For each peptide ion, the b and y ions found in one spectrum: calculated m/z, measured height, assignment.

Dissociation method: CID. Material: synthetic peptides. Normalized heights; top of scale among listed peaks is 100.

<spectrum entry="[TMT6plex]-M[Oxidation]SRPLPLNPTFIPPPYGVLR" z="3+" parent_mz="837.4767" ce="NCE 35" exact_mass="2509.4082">
<mz_values>352.708 377.206 401.235 444.293 449.761 506.303 520.810 577.831 607.356 626.358 676.882 678.887 704.409 750.416 792.451 801.462 806.958 855.484 898.515 946.046 1011.599 1024.096 1034.069 1040.612 1062.579 1067.612 1112.114 1154.655 1158.667 1168.656 1259.715 1356.767 1499.824 1612.908</mz_values>
<intensity_values>1 1 6 2 15 1 1 5 2 3 11 2 10 34 7 28 44 2 100 1 12 2 2 2 2 4 1 7 8 3 2 6 2 6</intensity_values>
<ion>"y6++" "b1+" "y7++" "y4+" "y8++" "y9++" "b7++" "b8++" "y5+" "b9++" "b10++" "y12++" "y6+" "b11++" "y14++" "y7+" "b12++" "b13++" "y8+" "y17++" "y9+" "y18++" "b16++" "b7+" "b17++" "y19++" "b18++" "b8+" "y10+" "b19++" "y11+" "y12+" "b11+" "b12+"</ion>
</spectrum>

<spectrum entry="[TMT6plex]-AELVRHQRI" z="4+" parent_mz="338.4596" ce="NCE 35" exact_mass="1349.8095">
<mz_values>208.634 270.168 277.164 288.203 301.207 307.863 312.526 355.214 399.755 404.749 407.246 416.262 430.250 461.291 468.285 525.812 543.334 553.320</mz_values>
<intensity_values>1 7 3 2 20 35 15 25 7 100 8 11 38 27 6 2 6 1</intensity_values>
<ion>"y3++" "y6+++" "y4++" "y2+" "b1+" "y7+++" "b6+++" "y5++" "b5++" "y6++" "b8+++" "y3+" "b2+" "y7++" "b6++" "y8++" "b3+" "y4+"</ion>
</spectrum>

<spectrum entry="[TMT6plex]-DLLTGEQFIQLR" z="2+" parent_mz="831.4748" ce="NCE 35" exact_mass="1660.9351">
<mz_values>288.203 345.197 416.262 458.281 495.772 529.346 546.296 571.365 602.838 659.380 672.413 676.414 729.434 804.473 858.477 933.515 986.536 990.537 1091.584 1133.604 1204.668 1246.688 1317.753 1374.747 1487.831</mz_values>
<intensity_values>4 82 8 67 2 15 3 61 1 2 40 13 10 51 44 8 38 68 100 63 54 30 44 17 11</intensity_values>
<ion>"y2+" "b1+" "y3+" "b2+" "y8++" "y4+" "y9++" "b3+" "y10++" "y11++" "b4+" "y5+" "b5+" "y6+" "b6+" "y7+" "b7+" "y8+" "y9+" "b8+" "y10+" "b9+" "y11+" "b10+" "b11+"</ion>
</spectrum>

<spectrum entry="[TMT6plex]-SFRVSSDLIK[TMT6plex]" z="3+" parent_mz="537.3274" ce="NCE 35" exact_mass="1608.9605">
<mz_values>310.690 317.202 376.276 403.740 447.256 464.271 489.360 495.805 504.769 561.311 602.444 617.853 717.471 719.440 804.503 990.603</mz_values>
<intensity_values>3 1 17 3 5 2 14 3 100 3 33 6 7 2 1 1</intensity_values>
<ion>"b3++" "b1+" "y1+" "b5++" "b6++" "b2+" "y2+" "y7++" "b7++" "b8++" "y3+" "b9++" "y4+" "b4+" "y5+" "y7+"</ion>
</spectrum>

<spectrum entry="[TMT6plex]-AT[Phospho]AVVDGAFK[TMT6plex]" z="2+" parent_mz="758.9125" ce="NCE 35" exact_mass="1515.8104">
<mz_values>301.207 376.276 482.221 482.787 523.344 553.258 594.381 651.403 652.327 751.395 766.430 865.498 866.422 923.444 964.567 994.481 1035.604 1141.549 1216.618</mz_values>
<intensity_values>6 18 14 2 12 8 4 100 56 4 17 48 63 2 21 5 86 5 1</intensity_values>
<ion>"b1+" "y1+" "b2+" "y7++" "y2+" "b3+" "y3+" "y4+" "b4+" "b5+" "y5+" "y6+" "b6+" "b7+" "y7+" "b8+" "y8+" "b9+" "y9+"</ion>
</spectrum>

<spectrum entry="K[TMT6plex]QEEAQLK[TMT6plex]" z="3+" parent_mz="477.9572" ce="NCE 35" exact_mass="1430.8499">
<mz_values>243.666 308.187 309.213 344.731 372.708 376.276 408.227 409.253 486.324 489.360 528.798 537.803 615.366 617.418 688.456 744.409 815.446</mz_values>
<intensity_values>1 3 11 15 14 90 40 6 9 38 100 1 5 14 4 8 6</intensity_values>
<ion>"b2++" "b3++" "y3++" "y4++" "b4++" "y1+" "b5++" "y5++" "b2+" "y2+" "b7++" "y7++" "b3+" "y3+" "y4+" "b4+" "b5+"</ion>
</spectrum>

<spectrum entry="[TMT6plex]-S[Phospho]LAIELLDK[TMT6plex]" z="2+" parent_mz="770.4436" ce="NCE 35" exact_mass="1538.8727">
<mz_values>359.239 376.276 397.169 491.303 510.253 572.363 581.290 604.387 694.374 717.471 823.416 846.513 936.500 959.597 1030.635 1049.584 1143.719 1164.611</mz_values>
<intensity_values>3 100 14 31 3 1 29 37 44 48 30 67 21 57 50 24 48 53</intensity_values>
<ion>"y4++" "y1+" "b1+" "y2+" "b2+" "y8++" "b3+" "y3+" "b4+" "y4+" "b5+" "y5+" "b6+" "y6+" "y7+" "b7+" "y8+" "b8+"</ion>
</spectrum>

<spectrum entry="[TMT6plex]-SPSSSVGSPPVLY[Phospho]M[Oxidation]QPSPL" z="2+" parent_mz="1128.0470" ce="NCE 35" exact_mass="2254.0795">
<mz_values>413.239 414.255 501.287 541.298 588.319 675.351 688.333 774.419 831.441 918.473 931.363 1015.526 1044.447 1211.647 1240.568 1324.731 1337.621 1424.653 1481.675 1567.761 1580.743 1667.775 1714.796 1842.855 1938.892 1939.907</mz_values>
<intensity_values>10 1 1 3 3 6 4 23 7 100 12 1 26 30 4 15 80 5 17 6 2 2 5 21 2 2</intensity_values>
<ion>"y4+" "b2+" "b3+" "y5+" "b4+" "b5+" "y6+" "b6+" "b7+" "b8+" "y7+" "b9+" "y8+" "b11+" "y10+" "b12+" "y11+" "y12+" "y13+" "b13+" "y14+" "y15+" "b14+" "b15+" "y18+" "b16+"</ion>
</spectrum>

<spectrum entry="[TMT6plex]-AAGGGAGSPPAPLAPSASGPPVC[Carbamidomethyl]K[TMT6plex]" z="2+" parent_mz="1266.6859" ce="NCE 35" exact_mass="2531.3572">
<mz_values>372.244 376.276 429.266 486.287 536.306 543.309 614.346 635.375 671.367 732.428 755.418 758.399 829.480 855.452 886.502 887.990 960.017 973.534 995.535 1023.542 1024.046 1044.571 1116.586 1120.595 1131.603 1228.656 1233.679 1299.693 1304.716 1401.769 1412.777 1488.801 1509.830 1559.838 1580.867 1646.870 1677.920 1703.891 1774.972 1800.944 1862.004 1919.026 1997.065</mz_values>
<intensity_values>2 2 2 2 8 9 13 1 17 7 2 85 27 2 24 41 1 20 11 52 15 9 2 1 7 100 32 28 56 1 1 6 75 12 7 14 12 16 88 1 4 7 3</intensity_values>
<ion>"b2+" "y1+" "b3+" "b4+" "y2+" "b5+" "b6+" "y3+" "b7+" "y4+" "y13++" "b8+" "y5+" "b9+" "y6+" "y16++" "y18++" "y7+" "y19++" "b11+" "y20++" "y8+" "y23++" "b12+" "y9+" "y10+" "b13+" "y11+" "b14+" "b15+" "y12+" "b16+" "y13+" "b17+" "y14+" "b18+" "y15+" "b19+" "y16+" "b20+" "y17+" "y18+" "b22+"</ion>
</spectrum>

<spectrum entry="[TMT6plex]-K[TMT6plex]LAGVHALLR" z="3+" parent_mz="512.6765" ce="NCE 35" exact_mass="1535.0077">
<mz_values>175.119 288.203 294.218 305.195 350.760 383.240 386.278 401.287 414.789 418.759 464.323 472.324 475.301 532.853 568.371 587.428 609.383 624.913 681.455 700.512 708.452 765.473 771.549 828.571 836.510 927.639 949.594</mz_values>
<intensity_values>23 11 22 9 21 2 28 12 32 4 34 22 9 60 100 9 23 89 35 2 6 20 2 3 13 7 9</intensity_values>
<ion>"y1+" "y2+" "b1++" "y5++" "b2++" "y7++" "b3++" "y3+" "b4++" "y8++" "b5++" "y4+" "y9++" "b6++" "b7++" "b1+" "y5+" "b8++" "b9++" "b2+" "y6+" "y7+" "b3+" "b4+" "y8+" "b5+" "y9+"</ion>
</spectrum>

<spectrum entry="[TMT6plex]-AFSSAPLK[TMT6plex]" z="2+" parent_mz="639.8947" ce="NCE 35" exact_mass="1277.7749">
<mz_values>301.207 376.276 448.276 489.360 535.308 586.413 622.340 657.450 693.377 744.482 790.430 831.514 903.514 978.582</mz_values>
<intensity_values>28 34 26 5 21 100 35 24 64 25 4 37 15 36</intensity_values>
<ion>"b1+" "y1+" "b2+" "y2+" "b3+" "y3+" "b4+" "y4+" "b5+" "y5+" "b6+" "y6+" "b7+" "y7+"</ion>
</spectrum>

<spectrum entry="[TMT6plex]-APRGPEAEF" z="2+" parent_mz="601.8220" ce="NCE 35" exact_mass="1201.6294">
<mz_values>301.207 306.195 354.721 398.260 419.243 454.761 519.282 554.361 592.261 611.383 649.283 805.384 837.478 902.437 908.515 1037.558</mz_values>
<intensity_values>20 3 6 1 69 16 100 12 13 3 3 1 4 38 4 4</intensity_values>
<ion>"b1+" "b4++" "b5++" "b2+" "b6++" "b7++" "b8++" "b3+" "y5+" "b4+" "y6+" "y7+" "b6+" "y8+" "b7+" "b8+"</ion>
</spectrum>

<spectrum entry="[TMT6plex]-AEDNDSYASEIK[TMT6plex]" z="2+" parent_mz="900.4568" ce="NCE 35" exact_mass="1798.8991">
<mz_values>301.207 376.276 430.250 489.360 545.277 618.402 659.320 705.434 774.347 776.472 861.379 939.535 1024.442 1026.567 1095.479 1141.594 1182.511 1255.637 1311.554 1370.664 1424.638 1499.706</mz_values>
<intensity_values>6 29 15 28 77 11 6 23 100 19 10 10 14 89 16 8 7 68 27 13 25 9</intensity_values>
<ion>"b1+" "y1+" "b2+" "y2+" "b3+" "y3+" "b4+" "y4+" "b5+" "y5+" "b6+" "y6+" "b7+" "y7+" "b8+" "y8+" "b9+" "y9+" "b10+" "y10+" "b11+" "y11+"</ion>
</spectrum>